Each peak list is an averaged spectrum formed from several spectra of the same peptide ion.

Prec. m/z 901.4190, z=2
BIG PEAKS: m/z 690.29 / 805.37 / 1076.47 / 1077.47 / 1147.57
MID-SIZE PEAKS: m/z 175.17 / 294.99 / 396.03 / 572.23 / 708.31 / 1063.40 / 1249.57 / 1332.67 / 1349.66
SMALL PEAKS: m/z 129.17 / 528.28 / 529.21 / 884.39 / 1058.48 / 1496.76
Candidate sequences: {"SAM[Oxidation]M[Oxidation]TTASALDNTGASIK": 0.90}
Calculated mass: 1800.8234 Da
Interpreted peaks: 690.29: y7, 805.37: y8, 1076.47: y11, 1147.57: y12, 1349.66: y14, 1496.76: y15, 884.39: b9, 129.17: y1-H2O, 1058.48: y11-H2O, 1332.67: y14-NH3, 708.31: b7-H2O, 1077.47: y11 isotope

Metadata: Organism of origin: Zea mays. Fragmentation method: HCD. Fragment masses are of low resolution, good to about 0.5 m/z.